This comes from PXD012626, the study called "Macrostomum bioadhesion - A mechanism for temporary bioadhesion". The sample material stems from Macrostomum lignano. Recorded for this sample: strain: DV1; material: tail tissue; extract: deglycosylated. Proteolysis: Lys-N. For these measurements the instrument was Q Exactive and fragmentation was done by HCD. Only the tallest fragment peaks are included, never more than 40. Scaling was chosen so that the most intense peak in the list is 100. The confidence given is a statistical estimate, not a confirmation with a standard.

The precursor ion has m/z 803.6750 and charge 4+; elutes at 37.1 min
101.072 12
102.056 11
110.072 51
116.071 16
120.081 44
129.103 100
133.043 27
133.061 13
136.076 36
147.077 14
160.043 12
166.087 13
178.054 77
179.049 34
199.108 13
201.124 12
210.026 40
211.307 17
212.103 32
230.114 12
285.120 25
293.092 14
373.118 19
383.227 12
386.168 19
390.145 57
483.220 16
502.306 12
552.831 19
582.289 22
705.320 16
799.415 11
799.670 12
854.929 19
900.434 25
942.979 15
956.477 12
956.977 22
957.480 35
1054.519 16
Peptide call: KKRLDSKFTPTWQVTVGRNYASYVTHE
Reliability: 60%
Assigned peaks:
129.103,b2++
110.072,H immonium
120.081,F immonium
136.076,Y immonium
285.120,y2
552.831,b9++
386.168,y3
1054.519,y18++
101.072,Q immonium
799.670,precursor-NH3++++ M+1
502.306,b8++
102.056,E immonium
799.415,precursor-NH3++++